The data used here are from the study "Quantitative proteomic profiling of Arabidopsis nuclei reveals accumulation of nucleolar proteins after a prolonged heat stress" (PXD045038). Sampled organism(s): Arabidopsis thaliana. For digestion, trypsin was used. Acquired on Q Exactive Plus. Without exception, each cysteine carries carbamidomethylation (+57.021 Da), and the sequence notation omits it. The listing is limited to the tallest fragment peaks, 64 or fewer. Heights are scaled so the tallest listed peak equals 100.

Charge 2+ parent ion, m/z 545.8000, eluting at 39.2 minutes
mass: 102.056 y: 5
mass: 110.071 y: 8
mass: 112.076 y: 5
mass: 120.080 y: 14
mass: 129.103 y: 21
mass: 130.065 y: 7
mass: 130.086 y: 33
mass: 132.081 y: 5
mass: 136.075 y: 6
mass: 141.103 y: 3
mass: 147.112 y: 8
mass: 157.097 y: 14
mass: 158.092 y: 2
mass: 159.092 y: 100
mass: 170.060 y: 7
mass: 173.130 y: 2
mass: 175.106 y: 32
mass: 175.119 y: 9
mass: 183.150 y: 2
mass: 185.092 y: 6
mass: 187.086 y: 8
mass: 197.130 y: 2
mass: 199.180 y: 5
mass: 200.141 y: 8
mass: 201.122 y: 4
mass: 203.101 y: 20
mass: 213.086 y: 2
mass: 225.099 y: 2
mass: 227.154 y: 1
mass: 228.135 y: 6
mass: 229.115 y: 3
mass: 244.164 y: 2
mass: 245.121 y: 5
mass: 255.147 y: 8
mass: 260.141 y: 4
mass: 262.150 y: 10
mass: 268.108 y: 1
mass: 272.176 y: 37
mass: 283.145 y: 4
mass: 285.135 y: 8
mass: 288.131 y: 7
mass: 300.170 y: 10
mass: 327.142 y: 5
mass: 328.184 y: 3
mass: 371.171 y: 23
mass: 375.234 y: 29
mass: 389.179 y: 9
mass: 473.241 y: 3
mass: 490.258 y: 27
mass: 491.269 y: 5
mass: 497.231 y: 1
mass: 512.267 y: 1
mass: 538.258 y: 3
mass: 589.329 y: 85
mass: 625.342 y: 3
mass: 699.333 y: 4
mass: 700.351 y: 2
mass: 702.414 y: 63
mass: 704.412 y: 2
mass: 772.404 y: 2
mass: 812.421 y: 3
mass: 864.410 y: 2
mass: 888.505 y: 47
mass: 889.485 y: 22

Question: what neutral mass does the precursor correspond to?
1089.585 Da, which is the difference m/z − 1.00728 multiplied by 2.

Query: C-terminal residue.
Arginine, R.

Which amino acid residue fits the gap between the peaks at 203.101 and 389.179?
The residue matching the gap of 186.078 is tryptophan (W), residue mass 186.079.

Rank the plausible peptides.
TTWIVDISR
ID confidence: confident, 99%

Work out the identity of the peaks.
[(158.092, "y1-17"), (159.092, "Imm-W"), (173.130, "int IS-28"), (175.106, "a2"), (175.119, "y1"), (185.092, "b2-18"), (201.122, "int IS"), (203.101, "b2"), (245.121, "y2-17"), (260.141, "int TW-28"), (262.150, "y2"), (272.176, "int WI-28"), (288.131, "int TW"), (300.170, "int WI"), (328.184, "int IVD"), (371.171, "b3-18"), (375.234, "y3"), (389.179, "b3"), (473.241, "y4-17"), (490.258, "y4"), (589.329, "y5"), (702.414, "y6"), (888.505, "y7")]

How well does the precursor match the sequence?
m/z (calc) = 545.7982; error = +3.3 ppm.